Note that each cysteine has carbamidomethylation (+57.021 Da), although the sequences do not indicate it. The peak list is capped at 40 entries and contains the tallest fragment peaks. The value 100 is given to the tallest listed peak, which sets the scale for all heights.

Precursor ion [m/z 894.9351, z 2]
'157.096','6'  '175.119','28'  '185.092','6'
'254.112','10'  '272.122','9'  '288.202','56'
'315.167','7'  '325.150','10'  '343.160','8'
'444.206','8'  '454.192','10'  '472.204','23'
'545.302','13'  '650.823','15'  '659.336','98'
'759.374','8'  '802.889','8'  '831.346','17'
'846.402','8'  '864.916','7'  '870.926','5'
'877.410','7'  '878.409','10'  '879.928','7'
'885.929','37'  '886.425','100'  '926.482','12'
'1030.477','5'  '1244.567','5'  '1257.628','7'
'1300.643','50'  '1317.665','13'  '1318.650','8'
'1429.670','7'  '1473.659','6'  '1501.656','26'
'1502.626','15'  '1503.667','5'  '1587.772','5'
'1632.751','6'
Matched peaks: {"y1+ +R": 175.119, "y2+ +L": 288.202, "y4+ +QE": 545.302, "y10+": 1317.665, "y10++": 659.336, "y12++ +AE": 759.374, "y13++ +S": 802.889, "y14++ +S": 846.402, "b2+ +PS": 185.092, "b3+ +S": 272.122, "b4+ +A": 343.160, "b5+ +E": 472.204, "b11+": 1244.567, "b13+ +QE": 1501.656, "y7-NH3+": 926.482, "y10-NH3+": 1300.643, "y10-NH3++": 650.823, "y11-NH3+": 1429.670, "b3-H2O+": 254.112, "b4-H2O+": 325.150, "b5-H2O+": 454.192, "a2+": 157.096, "a4+": 315.167, "a5+": 444.206, "a13+": 1473.659, "parent-H2O++": 885.929, "parent-NH3++": 886.425}
Suggested sequence: PSSAEPNYNQRQELR (0.99)
Monoisotopic mass: 1787.8551 Da
Matched intensity: 85%
Cleavages seen: 8 of 14
Residues the ladder does not order: P6-R11, Q12-E13

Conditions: Sample conditions: run type: standard. Ions fragmented via HCD. These are synthetic peptides, not a digest.